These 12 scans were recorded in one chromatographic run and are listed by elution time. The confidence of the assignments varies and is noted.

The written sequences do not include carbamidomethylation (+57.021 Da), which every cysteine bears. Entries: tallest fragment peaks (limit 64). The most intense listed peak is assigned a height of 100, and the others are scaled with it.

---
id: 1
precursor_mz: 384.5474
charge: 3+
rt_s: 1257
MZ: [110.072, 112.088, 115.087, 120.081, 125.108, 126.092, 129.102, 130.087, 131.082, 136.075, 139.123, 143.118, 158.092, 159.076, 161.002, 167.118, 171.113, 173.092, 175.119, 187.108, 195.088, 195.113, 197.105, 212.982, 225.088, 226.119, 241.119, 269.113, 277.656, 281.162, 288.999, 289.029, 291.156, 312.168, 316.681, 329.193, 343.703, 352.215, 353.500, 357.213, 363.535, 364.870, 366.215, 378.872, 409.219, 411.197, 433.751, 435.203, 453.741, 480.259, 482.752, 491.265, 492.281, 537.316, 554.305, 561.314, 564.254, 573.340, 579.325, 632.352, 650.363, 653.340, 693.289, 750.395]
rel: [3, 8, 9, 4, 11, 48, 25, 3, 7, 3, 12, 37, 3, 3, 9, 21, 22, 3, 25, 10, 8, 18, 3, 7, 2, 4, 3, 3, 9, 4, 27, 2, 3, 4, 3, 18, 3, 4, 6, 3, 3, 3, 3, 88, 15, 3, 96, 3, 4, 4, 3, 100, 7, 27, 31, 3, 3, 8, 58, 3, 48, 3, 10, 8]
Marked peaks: y1 +R at 175.119 | y3 +PG at 329.193 | y5 +PQ at 554.305 | y5^2 at 277.656 | y8^2 +VGR at 433.751 | y9^2 +D at 491.265 | b1 +(ac)-K at 171.113 | y1-NH3 at 158.092 | y3-NH3 at 312.168 | y7-NH3 at 750.395 | y9-NH3^2 at 482.752 | b2-NH3 at 269.113 | b5-NH3^2 at 291.156 | b9-H2O^2 at 480.259 | a1 at 143.118 | a3 at 357.213 | p-NH3^3 at 378.872 | internal-PQ at 226.119 | imm. R-NH3 at 112.088
Proposed sequence: (ac)-KDVGRPQPGR (confidence 0.85); or something else (confidence 0.15)
Precursor error: -0.3 ppm
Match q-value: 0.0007
Observed mass: 1150.620 Da

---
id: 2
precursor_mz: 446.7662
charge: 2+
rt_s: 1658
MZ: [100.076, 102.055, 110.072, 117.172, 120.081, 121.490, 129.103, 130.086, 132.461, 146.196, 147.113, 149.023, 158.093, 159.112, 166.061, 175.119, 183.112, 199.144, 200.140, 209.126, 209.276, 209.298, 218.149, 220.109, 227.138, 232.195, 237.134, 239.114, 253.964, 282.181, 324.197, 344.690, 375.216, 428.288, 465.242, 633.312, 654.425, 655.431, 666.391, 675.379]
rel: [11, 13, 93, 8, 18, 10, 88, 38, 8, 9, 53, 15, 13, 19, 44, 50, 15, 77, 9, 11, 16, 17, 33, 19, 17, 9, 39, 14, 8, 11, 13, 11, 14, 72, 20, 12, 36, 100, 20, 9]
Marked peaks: y1 +K at 147.113 | y2 +A at 218.149 | y4 +PL at 428.288 | y6 +TH at 666.391 | b2 +(+26)-VT at 227.138 | b4 +TH at 465.242 | b6 +PL at 675.379 | y1-H2O at 129.103 | y1-NH3 at 130.086 | y2-H2O at 200.140 | y7-H2O^2 at 375.216 | b2-H2O at 209.126 | a2 at 199.144 | internal-TH at 239.114 | internal-PLA at 282.181 | imm. H at 110.072
Proposed sequence: (+26)-VTTHPLAK (confidence 0.85); or something else (confidence 0.15)
Precursor error: +0.1 ppm
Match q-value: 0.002
Observed mass: 891.518 Da

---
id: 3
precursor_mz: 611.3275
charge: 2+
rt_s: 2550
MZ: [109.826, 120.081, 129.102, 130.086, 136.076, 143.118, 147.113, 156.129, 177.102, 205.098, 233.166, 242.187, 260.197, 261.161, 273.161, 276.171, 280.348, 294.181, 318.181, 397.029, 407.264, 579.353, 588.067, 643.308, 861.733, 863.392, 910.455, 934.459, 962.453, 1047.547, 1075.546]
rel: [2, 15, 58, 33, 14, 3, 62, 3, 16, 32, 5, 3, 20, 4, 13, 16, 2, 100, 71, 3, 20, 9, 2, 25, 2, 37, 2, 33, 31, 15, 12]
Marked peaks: y1 +K at 147.113 | y2 +L at 260.197 | y5 +YGV at 579.353 | y8 +SED at 910.455 | b5 at 643.308 | b7 +YG at 863.392 | b8 +V at 962.453 | b9 +L at 1075.546 | y1-H2O at 129.102 | y1-NH3 at 130.086 | y2-H2O at 242.187 | a9 at 1047.547 | imm. Y at 136.076
Proposed sequence: (ac)-RLSEDYGVLK (confidence 0.80); or something else (confidence 0.20)
Observed mass: 1220.640 Da

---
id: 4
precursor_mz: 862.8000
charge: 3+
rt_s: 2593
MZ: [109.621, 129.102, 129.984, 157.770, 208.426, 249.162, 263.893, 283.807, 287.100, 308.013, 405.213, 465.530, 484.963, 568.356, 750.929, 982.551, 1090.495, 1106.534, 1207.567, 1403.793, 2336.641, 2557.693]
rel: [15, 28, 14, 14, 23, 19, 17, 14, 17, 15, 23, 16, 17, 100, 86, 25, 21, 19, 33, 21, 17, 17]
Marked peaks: y5 at 568.356 | y9 at 982.551 | y14 at 1403.793 | y15^2 +P at 750.929 | y1-H2O at 129.102
Proposed sequence: EVKQLQEETPPGGPLTEALPPARK at M+1 (confidence 0.45); or EVKQLQ(deam)EETPPGGPLTEALPPARK (confidence 0.10); or EVKQ(deam)LQEETPPGGPLTEALPPARK (confidence 0.10); or something else (confidence 0.35)
Observed mass: 2585.378 Da (M+1 peak)

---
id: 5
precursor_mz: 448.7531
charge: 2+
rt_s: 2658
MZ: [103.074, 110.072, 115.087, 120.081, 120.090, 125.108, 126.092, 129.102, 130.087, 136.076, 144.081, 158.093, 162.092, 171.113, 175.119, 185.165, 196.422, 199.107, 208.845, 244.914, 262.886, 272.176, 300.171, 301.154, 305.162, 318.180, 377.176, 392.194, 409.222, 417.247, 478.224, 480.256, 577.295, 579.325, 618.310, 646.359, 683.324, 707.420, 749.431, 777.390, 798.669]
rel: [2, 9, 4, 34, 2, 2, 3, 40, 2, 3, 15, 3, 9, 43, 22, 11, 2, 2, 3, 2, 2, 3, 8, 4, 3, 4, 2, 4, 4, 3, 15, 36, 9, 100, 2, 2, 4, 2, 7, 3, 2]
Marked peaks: y1 +R at 175.119 | y3 +SF at 409.222 | y4 +A at 480.256 | y5 +V at 579.325 | y6 +K at 707.420 | b2 +(ac)-FK at 318.180 | b3 +V at 417.247 | y1-NH3 at 158.093 | y2-NH3 at 305.162 | y3-NH3 at 392.194 | b2-H2O at 300.171 | b2-NH3 at 301.154 | a1 at 162.092 | internal-VA at 171.113 | imm. F at 120.081
Proposed sequence: (ac)-FKVASFR (confidence 0.80); or FK(ac)VASFR (confidence 0.10)
Observed mass: 895.492 Da

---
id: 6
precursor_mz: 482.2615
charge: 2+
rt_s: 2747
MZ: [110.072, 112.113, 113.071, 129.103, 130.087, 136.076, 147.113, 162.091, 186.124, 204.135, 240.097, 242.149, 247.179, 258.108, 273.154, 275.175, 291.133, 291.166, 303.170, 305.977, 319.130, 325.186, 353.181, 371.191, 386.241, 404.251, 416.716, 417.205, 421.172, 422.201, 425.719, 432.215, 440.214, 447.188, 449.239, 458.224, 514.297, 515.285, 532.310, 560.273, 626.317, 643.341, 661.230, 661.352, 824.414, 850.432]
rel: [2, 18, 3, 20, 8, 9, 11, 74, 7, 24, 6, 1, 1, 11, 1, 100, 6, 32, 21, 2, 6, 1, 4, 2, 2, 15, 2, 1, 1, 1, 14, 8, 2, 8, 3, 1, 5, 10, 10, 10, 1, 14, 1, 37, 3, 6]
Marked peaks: y1 +K at 147.113 | y2 +G at 204.135 | y3 +S at 291.166 | y4 +L at 404.251 | y5 +Q at 532.310 | y6 +E at 661.352 | y7 +Y at 824.414 | b2 +(+26)-LY at 303.170 | b3 +E at 432.215 | b4 +Q at 560.273 | y1-H2O at 129.103 | y1-NH3 at 130.087 | y2-H2O at 186.124 | y3-H2O at 273.154 | y4-H2O at 386.241 | y5-H2O at 514.297 | y5-NH3 at 515.285 | y6-H2O at 643.341 | a1 at 112.113 | a2 at 275.175 | internal-EQ-H2O at 240.097 | internal-QL at 242.149 | internal-EQ at 258.108 | internal-EQL-H2O at 353.181 | internal-EQL at 371.191 | internal-YEQ at 421.172 | internal-EQLS at 458.224 | imm. Y at 136.076
Proposed sequence: (+26)-LYEQLSGK (confidence 0.70); or something else (confidence 0.30)
Observed mass: 962.508 Da

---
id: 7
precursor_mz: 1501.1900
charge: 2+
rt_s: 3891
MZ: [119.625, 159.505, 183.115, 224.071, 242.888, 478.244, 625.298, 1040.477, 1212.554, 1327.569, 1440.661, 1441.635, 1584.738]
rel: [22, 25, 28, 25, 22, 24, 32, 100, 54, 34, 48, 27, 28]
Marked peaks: y4 at 478.244 | y5 +F at 625.298 | y9 at 1040.477 | y11 +TA at 1212.554 | y12 +D at 1327.569 | y13 +L at 1440.661
Proposed sequence: QVEVDAQQCM(ox)LEILDTAGTEQFTAMR at M+1 (confidence 0.50); or something else (confidence 0.50)
Observed mass: 3000.365 Da (M+1 peak)

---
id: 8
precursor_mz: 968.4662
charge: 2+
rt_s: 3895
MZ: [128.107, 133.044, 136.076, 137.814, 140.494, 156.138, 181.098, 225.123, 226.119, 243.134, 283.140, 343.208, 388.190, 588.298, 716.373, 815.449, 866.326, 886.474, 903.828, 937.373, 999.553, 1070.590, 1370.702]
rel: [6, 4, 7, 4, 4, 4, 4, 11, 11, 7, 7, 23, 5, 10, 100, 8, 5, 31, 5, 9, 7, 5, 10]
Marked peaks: y3 +PAR at 343.208 | y6 +PFE at 716.373 | y7 +V at 815.449 | y8 +A at 886.474 | y9 +L at 999.553 | y10 +A at 1070.590 | y14 at 1370.702 | b2 +(ac)-LS at 243.134 | b8 at 866.326 | b9 +A at 937.373 | b2-H2O at 225.123 | b3-H2O at 388.190 | a1 at 128.107 | imm. C(cam) at 133.044 | imm. Y at 136.076
Proposed sequence: (ac)-LSYCGGGEALAVPFEPAR (confidence 0.40); or something else (confidence 0.60)
Observed mass: 1934.918 Da

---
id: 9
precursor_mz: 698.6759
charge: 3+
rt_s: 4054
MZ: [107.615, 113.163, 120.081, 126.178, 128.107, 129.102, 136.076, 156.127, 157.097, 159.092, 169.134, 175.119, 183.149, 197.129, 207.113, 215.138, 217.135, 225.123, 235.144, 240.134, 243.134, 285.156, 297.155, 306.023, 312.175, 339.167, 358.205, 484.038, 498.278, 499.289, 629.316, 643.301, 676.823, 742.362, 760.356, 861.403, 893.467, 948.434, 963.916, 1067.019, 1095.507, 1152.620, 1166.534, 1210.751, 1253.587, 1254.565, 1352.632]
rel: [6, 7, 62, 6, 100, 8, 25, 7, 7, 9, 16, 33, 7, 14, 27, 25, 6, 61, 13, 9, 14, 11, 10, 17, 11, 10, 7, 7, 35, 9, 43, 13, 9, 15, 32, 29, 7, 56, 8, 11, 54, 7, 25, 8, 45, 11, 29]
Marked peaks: y1 +R at 175.119 | y2 +H at 312.175 | y4 +SV at 498.278 | y5 +M at 629.316 | y6 +M at 760.356 | y7 +T at 861.403 | y8 +S at 948.434 | y9 +F at 1095.507 | y10 +A at 1166.534 | y11 +S at 1253.587 | y12 +V at 1352.632 | y12^2 at 676.823 | b2 +(ac)-LS at 243.134 | b6 at 643.301 | b7 +V at 742.362 | b2-H2O at 225.123 | b3-H2O at 339.167 | a1 at 128.107 | a2 at 215.138 | internal-GV-CO at 129.102 | internal-GV at 157.097 | internal-QGV at 285.156 | imm. F at 120.081
Proposed sequence: (ac)-LSNTQGVVSAFSTMMSVHR (confidence 0.90)
Precursor error: +1.2 ppm
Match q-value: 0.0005
Observed mass: 2093.006 Da

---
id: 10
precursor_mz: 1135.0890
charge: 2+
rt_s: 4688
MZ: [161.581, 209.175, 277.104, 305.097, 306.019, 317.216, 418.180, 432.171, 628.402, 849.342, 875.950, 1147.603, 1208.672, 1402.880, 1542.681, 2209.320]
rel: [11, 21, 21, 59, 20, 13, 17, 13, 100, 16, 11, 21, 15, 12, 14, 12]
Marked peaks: y3 +GLK at 317.216 | y6 +PTL at 628.402 | y11 at 1208.672 | b2 +(ac)-MM at 305.097 | b3 +I at 418.180 | b7 at 849.342 | a2 at 277.104 | internal-TSQD at 432.171
Proposed sequence: (ac)-MMITSQDVLHSWAVPTLGLK (confidence 0.40); or something else (confidence 0.60)
Observed mass: 2268.163 Da

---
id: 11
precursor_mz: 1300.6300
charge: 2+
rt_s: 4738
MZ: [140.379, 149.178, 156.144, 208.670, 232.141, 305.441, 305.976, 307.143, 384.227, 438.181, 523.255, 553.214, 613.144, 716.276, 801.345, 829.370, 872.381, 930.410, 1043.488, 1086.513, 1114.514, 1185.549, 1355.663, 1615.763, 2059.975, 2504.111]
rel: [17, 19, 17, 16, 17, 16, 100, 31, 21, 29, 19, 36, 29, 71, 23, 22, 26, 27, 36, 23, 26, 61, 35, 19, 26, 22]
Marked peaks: y2 +CK at 307.143 | y3 +M at 438.181 | y4 +D at 553.214 | y5 +Y at 716.276 | y6 +L at 829.370 | y7 +T at 930.410 | y8 +L at 1043.488 | y9 +A at 1114.514 | y10 +A at 1185.549 | y12 +AV at 1355.663 | b8 at 801.345 | b9 +A at 872.381 | b11 +LT at 1086.513 | b6-H2O at 523.255
Proposed sequence: GPTGVEMEALTSAAVAALTLYDMCK at M+1 (confidence 0.99)
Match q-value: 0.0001
Observed mass: 2599.245 Da (M+1 peak)

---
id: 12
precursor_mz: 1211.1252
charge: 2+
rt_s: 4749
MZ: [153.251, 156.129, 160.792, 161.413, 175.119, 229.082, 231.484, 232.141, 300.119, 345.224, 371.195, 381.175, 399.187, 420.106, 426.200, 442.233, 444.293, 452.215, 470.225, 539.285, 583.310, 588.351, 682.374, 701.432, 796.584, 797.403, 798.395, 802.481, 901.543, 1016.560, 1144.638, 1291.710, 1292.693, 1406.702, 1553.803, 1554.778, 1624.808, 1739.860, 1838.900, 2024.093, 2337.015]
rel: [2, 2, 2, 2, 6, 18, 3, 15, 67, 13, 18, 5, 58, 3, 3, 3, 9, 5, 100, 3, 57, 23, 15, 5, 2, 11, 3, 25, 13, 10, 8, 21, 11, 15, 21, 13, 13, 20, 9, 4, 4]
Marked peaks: y1 +R at 175.119 | y2 +G at 232.141 | y3 +L at 345.224 | y4 +V at 444.293 | y6 +GS at 588.351 | y7 +L at 701.432 | y8 +T at 802.481 | y9 +V at 901.543 | y10 +D at 1016.560 | y11 +Q at 1144.638 | y12 +F at 1291.710 | y14 +FD at 1553.803 | y15 +A at 1624.808 | y16 +D at 1739.860 | y17 +V at 1838.900 | b2 +(+26)-SD at 229.082 | b3 +A at 300.119 | b4 +V at 399.187 | b5 +A at 470.225 | b6 +L at 583.310 | b7 +V at 682.374 | b8 +D at 797.403 | b4-H2O at 381.175 | b5-H2O at 452.215 | a4 at 371.195 | a5 at 442.233
Proposed sequence: (+26)-SDAVALVDAFDFQDVTLGSVLGR (confidence 0.90)
Precursor error: +5.6 ppm
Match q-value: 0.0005
Observed mass: 2420.236 Da

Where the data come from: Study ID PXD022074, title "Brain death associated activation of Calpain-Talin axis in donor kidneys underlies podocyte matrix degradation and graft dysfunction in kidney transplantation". Sampled organism(s): Homo sapiens. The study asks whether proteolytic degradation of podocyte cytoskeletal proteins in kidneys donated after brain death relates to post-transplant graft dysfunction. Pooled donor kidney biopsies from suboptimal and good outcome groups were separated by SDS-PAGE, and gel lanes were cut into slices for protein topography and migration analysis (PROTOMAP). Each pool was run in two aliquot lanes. Sample conditions: run type: fraction series; material: kidney cortex biopsy, pooled; fraction: gel slice 20. Digestion protease: trypsin. Acquisition was done on Q Exactive HF.